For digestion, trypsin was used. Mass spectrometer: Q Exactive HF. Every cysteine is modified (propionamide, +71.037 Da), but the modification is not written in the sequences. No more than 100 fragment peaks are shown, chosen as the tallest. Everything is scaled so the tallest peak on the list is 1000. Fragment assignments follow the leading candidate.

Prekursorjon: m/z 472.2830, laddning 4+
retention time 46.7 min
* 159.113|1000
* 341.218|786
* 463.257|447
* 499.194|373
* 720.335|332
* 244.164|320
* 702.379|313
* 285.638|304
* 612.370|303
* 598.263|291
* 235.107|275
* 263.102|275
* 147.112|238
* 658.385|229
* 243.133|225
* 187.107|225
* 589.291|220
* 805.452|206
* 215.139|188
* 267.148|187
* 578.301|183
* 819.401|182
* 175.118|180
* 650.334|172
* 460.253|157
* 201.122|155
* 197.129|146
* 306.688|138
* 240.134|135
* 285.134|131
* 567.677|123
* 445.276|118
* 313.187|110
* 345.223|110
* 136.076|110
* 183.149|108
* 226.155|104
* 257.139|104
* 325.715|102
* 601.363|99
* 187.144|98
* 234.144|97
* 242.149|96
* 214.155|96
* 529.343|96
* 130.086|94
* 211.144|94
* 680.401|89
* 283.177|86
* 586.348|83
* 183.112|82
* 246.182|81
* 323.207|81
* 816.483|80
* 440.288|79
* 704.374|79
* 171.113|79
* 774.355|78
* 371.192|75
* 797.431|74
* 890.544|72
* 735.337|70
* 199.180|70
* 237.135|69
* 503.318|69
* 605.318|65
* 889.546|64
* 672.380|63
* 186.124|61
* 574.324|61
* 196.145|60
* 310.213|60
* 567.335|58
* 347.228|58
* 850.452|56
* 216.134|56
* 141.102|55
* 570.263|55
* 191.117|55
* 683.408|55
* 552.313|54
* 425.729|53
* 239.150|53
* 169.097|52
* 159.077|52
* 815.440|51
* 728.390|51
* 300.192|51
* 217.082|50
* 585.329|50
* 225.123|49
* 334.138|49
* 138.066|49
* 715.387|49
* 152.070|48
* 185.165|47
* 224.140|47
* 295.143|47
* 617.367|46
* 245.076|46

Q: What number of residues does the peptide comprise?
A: 18 amino acid residues.

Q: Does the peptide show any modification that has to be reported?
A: The answer is no.

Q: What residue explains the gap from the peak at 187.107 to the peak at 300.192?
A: It works out to 113.085, which fits leucine or isoleucine (L/I) (residue mass 113.084).

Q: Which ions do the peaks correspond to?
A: 147.112 y1 | 244.164 y2 | 341.218 y3 | 171.113 y3++ | 440.288 y4 | 325.715 y6++ | 889.546 y9 | 445.276 y9++ | 601.363 y12++ | 567.335 y16+++ | 187.107 b2 | 300.192 b3 | 130.086 y1-NH3 | 226.155 y2-H2O | 323.207 y3-H2O | 169.097 b2-H2O | 574.324 b11-H2O++ | 159.113 a2 | 240.134 PAA internal | 310.213 PLV internal | 313.187 KPS internal | 371.192 LEQ internal | 552.313 PSKPAA internal | 890.544 y9 isotope

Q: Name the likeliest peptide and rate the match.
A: SVLEQKPSKPAAPLVPPK
Assignment confidence: 0.99
Looks chimeric with: HVM[+15.9949]DVVDEELSK, 3+, precursor 472.89. Ions: 234.144 y2 | 237.135 b2 | 347.228 y3 | 499.194 b4 | 598.263 b5 | 720.335 y6 | 819.401 y7